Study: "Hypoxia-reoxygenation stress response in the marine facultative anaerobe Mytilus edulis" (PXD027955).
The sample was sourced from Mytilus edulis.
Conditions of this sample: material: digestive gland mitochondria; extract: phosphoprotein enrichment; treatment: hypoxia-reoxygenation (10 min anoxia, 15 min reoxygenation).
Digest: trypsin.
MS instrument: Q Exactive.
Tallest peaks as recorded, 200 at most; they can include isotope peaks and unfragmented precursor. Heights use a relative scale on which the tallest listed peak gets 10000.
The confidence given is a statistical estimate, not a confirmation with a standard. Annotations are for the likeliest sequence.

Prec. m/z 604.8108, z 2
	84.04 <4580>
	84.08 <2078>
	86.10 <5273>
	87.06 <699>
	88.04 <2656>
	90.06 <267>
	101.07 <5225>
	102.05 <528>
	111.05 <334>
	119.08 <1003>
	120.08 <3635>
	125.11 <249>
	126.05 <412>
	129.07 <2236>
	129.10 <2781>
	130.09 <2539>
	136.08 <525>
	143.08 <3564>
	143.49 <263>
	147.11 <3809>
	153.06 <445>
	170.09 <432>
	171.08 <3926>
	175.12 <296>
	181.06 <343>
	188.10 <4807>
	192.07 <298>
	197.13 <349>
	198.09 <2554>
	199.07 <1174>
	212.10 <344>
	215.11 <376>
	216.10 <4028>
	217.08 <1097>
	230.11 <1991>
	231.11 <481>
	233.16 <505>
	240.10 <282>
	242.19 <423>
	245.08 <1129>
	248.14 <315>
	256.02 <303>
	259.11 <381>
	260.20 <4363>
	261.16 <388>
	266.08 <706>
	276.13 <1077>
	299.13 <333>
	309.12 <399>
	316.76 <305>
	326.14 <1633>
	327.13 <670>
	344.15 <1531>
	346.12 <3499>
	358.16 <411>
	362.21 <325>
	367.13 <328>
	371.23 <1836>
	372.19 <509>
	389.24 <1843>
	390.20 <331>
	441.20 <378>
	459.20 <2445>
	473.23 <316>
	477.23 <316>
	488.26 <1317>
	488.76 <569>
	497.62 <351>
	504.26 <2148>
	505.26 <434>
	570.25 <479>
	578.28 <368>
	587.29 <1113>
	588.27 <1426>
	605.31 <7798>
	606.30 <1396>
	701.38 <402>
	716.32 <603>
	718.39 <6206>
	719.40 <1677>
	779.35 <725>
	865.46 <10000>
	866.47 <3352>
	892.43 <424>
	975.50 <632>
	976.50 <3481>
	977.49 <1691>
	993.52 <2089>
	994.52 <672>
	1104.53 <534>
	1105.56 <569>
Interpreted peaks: 84.04 is immonium E-H2O, 84.08 is immonium K-NH3, 86.10 is immonium L/I, 87.06 is a1, 88.04 is immonium D, 101.07 is immonium Q, 102.05 is immonium E, 120.08 is immonium F, 129.10 is y1-H2O, 130.09 is y1-NH3, 147.11 is y1, 188.10 is a2, 198.09 is b2-H2O, 199.07 is b2-NH3, 212.10 is TQ-H2O internal, 216.10 is b2, 217.08 is TD internal, 230.11 is TQ internal, 233.16 is FL-CO internal, 242.19 is y2-H2O, 245.08 is DE internal, 248.14 is QF-CO internal, 260.20 is y2, 261.16 is FL internal, 276.13 is QF internal, 326.14 is b3-H2O, 327.13 is b3-NH3, 344.15 is b3, 346.12 is TDE internal, 358.16 is DEL internal, 362.21 is FLT internal, 371.23 is y3-H2O, 389.24 is y3, 459.20 is LTDE internal, 477.23 is FLTD internal, 488.26 is y8-H2O^2+, 504.26 is y4, 587.29 is y5-H2O, 701.38 is y6-NH3, 718.39 is y6, 719.40 is y6 13C, 865.46 is y7, 866.47 is y7 13C, 975.50 is y8-H2O, 976.50 is y8-NH3, 993.52 is y8, 994.52 is y8 13C
Best hit: NTQFLTDELK
Posterior probability: 0.99
Modified residues: none
Calculated monoisotopic mass: 1207.6085 Da
Share of listed intensity explained: 74%
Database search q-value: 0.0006
Source protein: MFN2 (MEDL_27245, A0A8S3RX23)
Residues whose order the peaks leave open: N1-T2, L5-T6